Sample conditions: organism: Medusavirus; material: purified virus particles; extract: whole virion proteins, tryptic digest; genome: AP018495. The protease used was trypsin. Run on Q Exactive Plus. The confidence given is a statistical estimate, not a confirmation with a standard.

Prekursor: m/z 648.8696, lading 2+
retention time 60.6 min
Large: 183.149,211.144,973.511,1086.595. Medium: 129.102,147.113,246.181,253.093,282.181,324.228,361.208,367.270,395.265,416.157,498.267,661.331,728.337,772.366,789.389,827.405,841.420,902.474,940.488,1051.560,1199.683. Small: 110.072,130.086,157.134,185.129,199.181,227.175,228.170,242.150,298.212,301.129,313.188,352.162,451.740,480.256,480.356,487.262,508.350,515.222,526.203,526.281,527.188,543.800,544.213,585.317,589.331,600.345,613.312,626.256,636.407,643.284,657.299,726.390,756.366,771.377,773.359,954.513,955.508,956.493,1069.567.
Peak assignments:
imm(H) 110.072
y1-H2O 129.102
y1-NH3 130.086
y1 147.113
int. IA-CO 157.134
a2 183.149
int. IA 185.129
int. LI-CO 199.181
b2 211.144
int. LI 227.175
y2-H2O 228.170
int. LQ 242.150
y2 246.181
int. HD 253.093
int. LIA 298.212
int. YH 301.129
int. ALQ 313.188
b3 324.228
int. HDV 352.162
y3 361.208
a4 367.270
b4 395.265
int. YHD 416.157
y7++ 451.740
y4-H2O 480.256
a5 480.356
y8++ 487.262
y4 498.267
b5 508.350
int. YHDV 515.222
b9++ 526.281
y9++ 543.800
int. QYHD 544.213
y10++ 600.345
b6 636.407
y5 661.331
y6-H2O 771.377
y6-NH3 772.366
y6 789.389
y7 902.474
y8-H2O 955.508
y8-NH3 956.493
y8 973.511
b9 1051.560
y9-NH3 1069.567
y9 1086.595
y10 1199.683
Candidate peptides:
1) PLIALQYHDVK | 99%
Mods: none; Calculated mass: 1295.7238 Da; Bonds covered: 10 of 10; Peptide ends: one end was not made by the enzyme; Order taken from the database: none